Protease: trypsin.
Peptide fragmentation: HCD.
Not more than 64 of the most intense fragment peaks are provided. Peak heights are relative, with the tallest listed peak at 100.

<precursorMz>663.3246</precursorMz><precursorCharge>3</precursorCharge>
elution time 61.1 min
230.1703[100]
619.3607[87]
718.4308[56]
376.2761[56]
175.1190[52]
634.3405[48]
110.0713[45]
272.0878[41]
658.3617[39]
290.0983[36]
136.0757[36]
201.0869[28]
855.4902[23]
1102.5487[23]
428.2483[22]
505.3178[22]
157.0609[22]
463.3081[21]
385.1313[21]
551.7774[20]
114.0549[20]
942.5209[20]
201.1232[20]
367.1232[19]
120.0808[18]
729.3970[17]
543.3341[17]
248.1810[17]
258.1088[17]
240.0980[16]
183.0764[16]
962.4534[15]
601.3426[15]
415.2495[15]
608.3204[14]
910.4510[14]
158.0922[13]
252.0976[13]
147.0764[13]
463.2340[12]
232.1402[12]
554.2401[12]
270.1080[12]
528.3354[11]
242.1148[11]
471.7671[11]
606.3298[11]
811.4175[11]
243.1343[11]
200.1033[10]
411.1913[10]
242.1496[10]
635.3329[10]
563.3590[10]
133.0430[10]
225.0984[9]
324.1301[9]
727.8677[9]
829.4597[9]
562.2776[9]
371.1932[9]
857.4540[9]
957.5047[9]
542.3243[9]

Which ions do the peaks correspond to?
376.2761: y1 +K[+229.1629] | 505.3178: y2 +E | 619.3607: y3 +N | 718.4308: y4 +V | 855.4902: y5 +H | 428.2483: y5++ | 942.5209: y6 +S | 471.7671: y6++ | 1102.5487: y7 +C[+57.0215] | 551.7774: y7++ | 608.3204: y8++ +L | 114.0549: b1 +[+42.0106]-A | 201.0869: b2 +S | 727.8677: y10-H2O++ | 183.0764: b2-H2O | 270.1080: b3-H2O | 385.1313: b4-H2O | 272.0878: SSD-H2O internal | 290.0983: SSD internal | 371.1932: LEQ internal | 110.0713: Imm-H | 133.0430: Imm-C(cam) | 230.1703: whole tag

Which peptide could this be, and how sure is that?
[+42.0106]-ASSDLEQLC[+57.0215]SHVNEK[+229.1629]
Estimated probability: 0.99

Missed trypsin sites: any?
Zero.

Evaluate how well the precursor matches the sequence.
Theoretical m/z 663.3246; mass error 0.0 ppm.